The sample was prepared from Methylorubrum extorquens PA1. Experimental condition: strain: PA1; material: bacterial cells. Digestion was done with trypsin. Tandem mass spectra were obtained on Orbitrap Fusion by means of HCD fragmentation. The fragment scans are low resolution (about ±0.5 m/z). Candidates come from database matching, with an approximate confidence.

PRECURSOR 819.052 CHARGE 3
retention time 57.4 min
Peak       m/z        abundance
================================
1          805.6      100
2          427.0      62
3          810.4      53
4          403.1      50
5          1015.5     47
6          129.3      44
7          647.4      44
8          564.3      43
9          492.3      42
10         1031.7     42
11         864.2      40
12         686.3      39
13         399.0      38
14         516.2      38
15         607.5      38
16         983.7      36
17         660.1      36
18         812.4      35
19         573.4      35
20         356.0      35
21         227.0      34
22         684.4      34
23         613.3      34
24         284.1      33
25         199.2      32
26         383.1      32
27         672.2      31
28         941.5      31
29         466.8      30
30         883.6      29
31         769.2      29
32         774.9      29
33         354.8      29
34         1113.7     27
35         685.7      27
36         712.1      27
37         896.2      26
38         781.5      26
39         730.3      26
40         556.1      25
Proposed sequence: AQAGSSAPAPLSEADAPEPTDPYGR - highly likely, 90%
Molecular formula: C104H159N29O40
Monoisotopic mass: 2454.1299 Da
Share of listed intensity explained: 19%
Bond coverage: 6 of 24
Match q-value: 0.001
Source protein: NAD-dependent dehydratase (BK022_27815, A0A1S1NDH3)
Position in protein: 117-141
Neutral mass: 2454.134 Da
Interpreted peaks: y4 492.3, y5 +D 607.5, y6++ +T 354.8, y7 +P 805.6, y9 +PE 1031.7, b7 573.4